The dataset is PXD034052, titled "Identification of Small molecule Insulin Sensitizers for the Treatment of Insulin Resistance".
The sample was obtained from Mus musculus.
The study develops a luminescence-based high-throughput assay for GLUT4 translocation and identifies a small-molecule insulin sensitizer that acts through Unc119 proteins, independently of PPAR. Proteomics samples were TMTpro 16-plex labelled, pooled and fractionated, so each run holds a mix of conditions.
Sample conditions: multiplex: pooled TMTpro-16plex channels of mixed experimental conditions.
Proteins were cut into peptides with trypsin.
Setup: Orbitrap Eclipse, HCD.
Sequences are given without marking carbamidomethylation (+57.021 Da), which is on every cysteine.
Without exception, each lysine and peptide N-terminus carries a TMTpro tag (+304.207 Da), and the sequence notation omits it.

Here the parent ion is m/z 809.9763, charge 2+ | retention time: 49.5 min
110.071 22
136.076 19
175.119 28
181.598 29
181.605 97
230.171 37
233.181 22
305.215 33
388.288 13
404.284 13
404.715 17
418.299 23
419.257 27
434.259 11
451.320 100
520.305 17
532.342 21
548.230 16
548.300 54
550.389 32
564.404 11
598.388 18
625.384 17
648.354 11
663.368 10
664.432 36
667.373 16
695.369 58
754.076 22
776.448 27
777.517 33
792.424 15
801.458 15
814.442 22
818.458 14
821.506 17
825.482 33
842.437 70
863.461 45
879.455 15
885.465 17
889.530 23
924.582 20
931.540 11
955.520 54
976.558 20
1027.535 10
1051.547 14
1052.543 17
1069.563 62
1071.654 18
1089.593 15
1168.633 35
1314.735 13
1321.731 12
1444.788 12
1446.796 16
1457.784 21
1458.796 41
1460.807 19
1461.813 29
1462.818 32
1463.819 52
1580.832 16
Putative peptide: NEFFLNVK (high)
PTMs: only the fixed ones; Error: +0.3 ppm; Intensity explained: 43%; Bonds covered: 7 of 7; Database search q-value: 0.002; Organism: Mus musculus; Peptide ends: one end was not made by the enzyme; Order taken from the database: none
Fragment annotation: 305.215 [intact tag], 419.257 [b1], 451.320 [y1], 520.305 [a2], 548.300 [b2], 550.389 [y2], 664.432 [y3], 667.373 [a3], 695.369 [b3], 777.517 [y4], 801.458 [p-NH3^2], 814.442 [a4], 842.437 [b4], 924.582 [y5], 955.520 [b5], 1051.547 [b6-H2O], 1052.543 [b6-NH3], 1069.563 [b6], 1071.654 [y6], 1168.633 [b7]